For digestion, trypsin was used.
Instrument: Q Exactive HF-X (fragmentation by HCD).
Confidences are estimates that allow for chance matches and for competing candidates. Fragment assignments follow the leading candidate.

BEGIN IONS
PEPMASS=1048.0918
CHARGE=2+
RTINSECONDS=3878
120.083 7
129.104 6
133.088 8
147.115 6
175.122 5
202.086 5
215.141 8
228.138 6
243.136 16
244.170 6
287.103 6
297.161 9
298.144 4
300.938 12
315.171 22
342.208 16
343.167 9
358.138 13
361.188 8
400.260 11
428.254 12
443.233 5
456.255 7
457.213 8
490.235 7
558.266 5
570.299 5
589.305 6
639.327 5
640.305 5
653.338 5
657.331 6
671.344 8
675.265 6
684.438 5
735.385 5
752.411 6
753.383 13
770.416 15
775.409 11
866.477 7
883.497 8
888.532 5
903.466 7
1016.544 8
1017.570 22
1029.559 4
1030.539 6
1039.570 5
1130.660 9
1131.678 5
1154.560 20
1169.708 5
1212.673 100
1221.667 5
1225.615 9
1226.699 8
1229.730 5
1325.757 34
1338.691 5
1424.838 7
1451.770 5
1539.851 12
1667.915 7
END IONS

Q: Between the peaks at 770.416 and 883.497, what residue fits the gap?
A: Gap 113.081: leucine or isoleucine (L/I), residue mass 113.084.

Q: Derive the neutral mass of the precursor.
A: Subtract 1.00728 from the m/z and multiply the result by 2: 2094.169 Da.

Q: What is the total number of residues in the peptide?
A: Length: 19 residues.

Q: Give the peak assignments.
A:
y11: 1212.673
y12: 1325.757
b3: 315.171
b7: 770.416
b7-NH3: 753.383
y14: 1539.851
b4: 428.254
a4: 400.260
y7: 775.409
int(QDV): 343.167
b3-H2O: 297.161
b8: 883.497
y9: 1016.544
y3: 361.188
b6: 671.344
b8-NH3: 866.477
y15: 1667.915
y4: 490.235
y8: 903.466
y13: 1424.838
y5: 589.305
int(NI): 228.138
b7-H2O: 752.411
parent-NH3^2: 1039.570
y1: 175.122
int(SNIQ): 443.233
int(SN): 202.086
b6-H2O: 653.338
b3-NH3: 298.144

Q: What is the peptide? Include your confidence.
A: ISNIQDVLPVLQSVVEQ(deam)GR
Confidence in the match: 95%

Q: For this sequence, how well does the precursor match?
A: With a calculated m/z of 1048.0733, the error comes to +17.6 ppm.

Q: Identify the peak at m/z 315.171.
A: Identity of m/z 315.171: b3 - the first 3 residues (ISN), charge 1+.